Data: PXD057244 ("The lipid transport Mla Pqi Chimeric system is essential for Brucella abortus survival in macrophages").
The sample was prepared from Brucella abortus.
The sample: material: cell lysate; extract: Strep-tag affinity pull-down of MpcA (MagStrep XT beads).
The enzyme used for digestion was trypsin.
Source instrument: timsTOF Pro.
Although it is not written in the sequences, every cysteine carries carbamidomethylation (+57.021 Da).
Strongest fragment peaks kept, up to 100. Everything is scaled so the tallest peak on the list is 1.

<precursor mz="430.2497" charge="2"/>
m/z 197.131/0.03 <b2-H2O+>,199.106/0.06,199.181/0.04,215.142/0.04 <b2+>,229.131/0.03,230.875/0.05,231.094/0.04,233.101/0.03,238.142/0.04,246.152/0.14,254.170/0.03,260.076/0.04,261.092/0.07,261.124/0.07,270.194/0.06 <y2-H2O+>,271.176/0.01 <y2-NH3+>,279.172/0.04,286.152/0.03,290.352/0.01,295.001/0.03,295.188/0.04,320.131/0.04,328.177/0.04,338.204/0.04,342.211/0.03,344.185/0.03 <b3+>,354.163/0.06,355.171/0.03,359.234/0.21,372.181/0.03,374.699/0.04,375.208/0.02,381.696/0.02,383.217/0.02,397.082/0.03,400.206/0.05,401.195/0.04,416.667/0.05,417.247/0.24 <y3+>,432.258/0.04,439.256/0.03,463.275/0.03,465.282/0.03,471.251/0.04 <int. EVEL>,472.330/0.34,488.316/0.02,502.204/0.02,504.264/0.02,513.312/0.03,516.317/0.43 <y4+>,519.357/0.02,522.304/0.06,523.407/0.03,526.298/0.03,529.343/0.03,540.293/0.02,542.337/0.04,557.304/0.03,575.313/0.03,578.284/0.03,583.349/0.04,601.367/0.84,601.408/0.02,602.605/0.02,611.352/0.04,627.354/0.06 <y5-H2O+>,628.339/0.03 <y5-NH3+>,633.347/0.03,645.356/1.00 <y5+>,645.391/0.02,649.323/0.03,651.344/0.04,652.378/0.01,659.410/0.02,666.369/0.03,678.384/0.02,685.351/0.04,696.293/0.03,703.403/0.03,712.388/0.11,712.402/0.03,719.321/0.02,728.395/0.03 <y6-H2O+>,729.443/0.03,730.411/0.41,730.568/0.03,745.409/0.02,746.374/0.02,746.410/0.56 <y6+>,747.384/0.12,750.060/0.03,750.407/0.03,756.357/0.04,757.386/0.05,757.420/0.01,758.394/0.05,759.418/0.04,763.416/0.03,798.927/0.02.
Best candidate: LTEVELR
How sure: high
Chemical formula: C37H66N10O13
Theoretical neutral mass: 858.4811 Da
Cleavages seen: 4 of 6
Protein: Transcriptional regulator, MerR family (BruAb1_1992, Q57AP0)
Taxon: Brucella abortus
Precursor neutral mass: 858.485 Da
Residues the ladder does not order: E5-R7